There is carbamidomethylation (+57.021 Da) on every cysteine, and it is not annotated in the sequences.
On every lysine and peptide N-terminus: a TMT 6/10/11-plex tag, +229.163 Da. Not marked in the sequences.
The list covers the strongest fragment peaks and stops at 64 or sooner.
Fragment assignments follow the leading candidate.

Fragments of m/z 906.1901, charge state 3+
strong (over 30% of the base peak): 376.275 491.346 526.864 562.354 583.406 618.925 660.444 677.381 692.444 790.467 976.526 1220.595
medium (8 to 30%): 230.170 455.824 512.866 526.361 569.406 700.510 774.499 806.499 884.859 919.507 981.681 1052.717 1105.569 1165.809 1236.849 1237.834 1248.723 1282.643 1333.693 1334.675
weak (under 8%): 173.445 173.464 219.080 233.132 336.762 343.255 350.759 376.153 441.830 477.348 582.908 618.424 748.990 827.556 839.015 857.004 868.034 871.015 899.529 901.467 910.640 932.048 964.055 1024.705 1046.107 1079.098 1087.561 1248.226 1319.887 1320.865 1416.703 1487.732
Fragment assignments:
- y1 +K, 376.28
- y2 +W, 562.35
- y3 +D, 677.38
- y4 +L, 790.47
- y5 +E, 919.51
- y6 +G, 976.53
- y7 +E, 1105.57
- y8 +D, 1220.60
- y9 +I, 1333.69
- b1 +I, 343.26
- b2 +K, 700.51
- b2^2, 350.76
- b4 +PL, 910.64
- b4^2, 455.82
- b5 +A, 981.68
- b5^2, 491.35
- b6 +A, 1052.72
- b6^2, 526.86
- b7 +L, 1165.81
- b7^2, 583.41
- b8 +A, 1236.85
- b8^2, 618.93
- b9^2 +M(ox), 692.44
- b10^2 +I, 748.99
- b11^2 +D, 806.50
- b12^2 +E, 871.02
- b13^2 +G, 899.53
- b14^2 +E, 964.06
- y7-18, 1087.56
- b9-64, 1319.89
- parent-64^3, 884.86
- internal AM(ox), 219.08
- internal M(ox)ID, 376.15
- whole tag, 230.17
Plausible peptides: {"IKPLAALAM(ox)IDEGELDWK": "confident, 99%"}
Chemical formula: C116[13C]12H209N24[15N]3O34S
Monoisotopic mass: 2715.5490 Da
Precursor error: -0.2 ppm
Explained intensity: 78%
Backbone bonds with an ion: 16 of 17
Neutral mass: 2715.548 Da

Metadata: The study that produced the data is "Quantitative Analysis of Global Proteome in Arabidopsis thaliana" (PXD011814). Biological source: Arabidopsis thaliana. Sample details: material: seedling. Proteins were subjected to digestion with trypsin. Mass spectrometer Q Exactive, fragmentation HCD.